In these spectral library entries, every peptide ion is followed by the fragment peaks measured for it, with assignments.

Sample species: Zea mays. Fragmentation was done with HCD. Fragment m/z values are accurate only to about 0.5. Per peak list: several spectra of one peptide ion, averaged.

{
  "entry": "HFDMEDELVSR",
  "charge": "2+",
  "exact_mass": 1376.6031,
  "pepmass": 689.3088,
  "ms2": [[138.1, 0.06], [212.2, 0.10], [262.2, 0.06, "y2"], [344.3, 0.03, "y3-NH3"], [382.2, 0.17, "b3-H2O"], [400.3, 0.12, "b3"], [412.2, 0.02], [457.3, 0.02, "y4-NH3"], [718.5, 0.17, "y6"], [733.4, 0.04], [830.5, 0.02, "y7-NH3"], [835.4, 0.01], [847.5, 0.15, "y7"], [978.6, 0.43, "y8"], [1093.6, 1.00, "y9"], [1240.6, 0.75, "y10"], [1241.6, 0.35, "y10 iso1"]]
}
How sure: 0.99

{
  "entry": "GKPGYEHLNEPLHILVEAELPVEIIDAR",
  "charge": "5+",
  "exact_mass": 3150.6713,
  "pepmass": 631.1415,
  "ms2": [[129.4, 0.46], [155.2, 0.04], [158.1, 0.06], [169.1, 0.43, "b2-NH3"], [170.1, 0.05], [173.2, 0.04], [175.2, 0.13, "y1"], [183.2, 0.05], [186.1, 0.25, "b2"], [187.2, 0.08], [197.2, 0.23], [199.3, 0.04], [201.1, 0.08], [215.2, 0.06], [229.2, 0.12, "y2-NH3"], [243.2, 0.04], [246.2, 1.00, "y2"], [247.2, 0.09], [300.2, 0.05], [326.2, 0.22], [327.2, 0.05], [342.3, 0.05], [344.3, 0.05, "y3-NH3"], [361.2, 0.21, "y3"], [362.2, 0.04, "y3 iso1"], [439.3, 0.08], [447.4, 0.04], [456.9, 0.24, "y8²⁺"], [474.3, 0.34, "y4"], [475.4, 0.07], [491.7, 0.07], [529.5, 0.09, "b14³⁺"], [563.5, 0.04, "b10²⁺"], [567.1, 0.11, "b15³⁺"], [581.4, 0.07], [584.3, 0.05], [587.4, 0.45, "y5"], [588.4, 0.14, "y5 iso1"], [600.3, 0.10, "b16³⁺"], [605.0, 0.06], [643.4, 0.21, "b17³⁺"], [644.6, 0.26], [645.4, 0.06], [667.2, 0.27], [668.6, 0.05, "b12²⁺"], [697.5, 0.05], [698.5, 0.13, "y6-H2O"], [699.5, 0.05], [701.1, 0.34], [702.1, 0.04], [710.1, 0.14, "b19³⁺"], [716.5, 0.92, "y6"], [717.5, 0.29, "y6 iso1"], [718.5, 0.05], [723.2, 0.08], [737.2, 0.33, "b13²⁺"], [738.0, 0.05], [748.8, 0.04], [757.7, 0.27, "y20³⁺"], [758.6, 0.06], [779.6, 0.09], [784.8, 0.05], [793.7, 0.33, "b14²⁺"], [794.5, 0.08], [807.2, 0.27], [808.2, 0.07], [815.6, 0.34, "y7"], [816.5, 0.13, "y7 iso1"], [850.3, 0.36, "b15²⁺"], [851.1, 0.08], [871.8, 0.39], [872.7, 0.07], [899.7, 0.35, "b16²⁺"], [900.6, 0.09], [907.3, 0.36], [908.2, 0.12], [912.6, 0.38, "y8"], [913.6, 0.17, "y8 iso1"], [940.5, 0.07], [941.6, 0.04], [950.2, 0.06], [964.3, 0.46, "b17²⁺"], [965.2, 0.14], [971.8, 0.35], [972.7, 0.10], [990.9, 0.05], [999.9, 0.51, "b18²⁺"], [1000.8, 0.18], [1028.4, 0.04], [1050.0, 0.04], [1050.7, 0.05], [1055.4, 0.08], [1064.3, 0.94, "b19²⁺"], [1065.2, 0.27], [1120.9, 0.18, "b20²⁺"], [1121.8, 0.06], [1125.6, 0.08, "b10"], [1150.6, 0.07], [1287.7, 0.04], [1335.9, 0.04]]
}
How sure: 0.99

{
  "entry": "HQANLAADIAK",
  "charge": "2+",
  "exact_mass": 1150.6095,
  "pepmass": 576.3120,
  "ms2": [[110.2, 0.71], [120.1, 0.11], [129.1, 0.73], [130.1, 0.58], [136.0, 0.16], [147.1, 0.75, "y1"], [155.0, 0.72], [157.0, 0.15], [169.1, 0.10], [173.0, 0.12], [175.2, 0.18], [183.0, 0.19], [185.0, 0.10], [186.0, 0.12], [187.2, 0.19], [199.2, 0.13], [200.0, 0.24, "y2-H2O"], [201.1, 0.25, "y2-NH3"], [204.0, 0.12], [218.1, 0.70, "y2"], [221.1, 0.11], [226.1, 0.11], [228.1, 0.17], [234.1, 0.13], [248.0, 0.17, "b2-H2O"], [249.0, 0.41, "b2-NH3"], [251.0, 0.11], [257.9, 0.20], [266.0, 0.83, "b2"], [267.0, 0.14], [272.0, 0.10], [282.6, 0.15], [284.1, 0.11], [286.0, 0.10], [288.1, 0.10], [291.1, 0.22], [299.0, 0.16], [317.1, 0.10], [318.1, 0.21], [319.0, 0.20], [325.1, 0.11], [331.1, 0.38, "y3"], [337.0, 0.15, "b3"], [353.4, 0.17], [370.0, 0.11], [371.1, 0.17], [372.1, 0.12], [394.9, 0.10], [410.2, 0.10], [446.3, 0.23, "y4"], [451.2, 0.25, "b4"], [468.3, 0.16], [481.2, 0.13], [498.6, 0.10], [499.2, 0.14], [507.6, 0.10], [517.2, 0.31, "y5"], [518.3, 0.10, "y5 iso1"], [536.1, 0.16], [556.2, 0.15], [558.8, 0.53], [564.2, 0.39, "b5"], [565.1, 0.17, "b5 iso1"], [567.6, 0.35, "prec-H2O²⁺"], [588.2, 0.27, "y6"], [617.3, 0.16, "b6-H2O"], [618.2, 0.10], [625.3, 0.11], [635.2, 0.29, "b6"], [636.2, 0.10, "b6 iso1"], [667.2, 0.12], [684.2, 0.12], [701.3, 0.10, "y7"], [706.3, 0.13, "b7"], [707.2, 0.10], [754.3, 0.10], [786.2, 0.12], [787.2, 0.10], [804.4, 0.15], [806.4, 0.15], [815.4, 0.16, "y8"], [816.4, 0.12], [821.3, 1.00, "b8"], [822.4, 0.36, "b8 iso1"], [851.2, 0.37], [886.4, 0.68, "y9"], [887.4, 0.43, "y9 iso1"], [891.3, 0.16], [901.4, 0.12], [906.5, 0.10], [919.4, 0.10], [934.3, 0.20, "b9"], [935.3, 0.11, "b9 iso1"], [996.5, 0.11, "y10-H2O"], [997.4, 0.18, "y10-NH3"], [998.5, 0.11, "y10-NH3 iso1"], [1005.4, 0.15, "b10"], [1006.5, 0.13], [1014.4, 0.33, "y10"], [1015.5, 0.18, "y10 iso1"]]
}
How sure: 0.99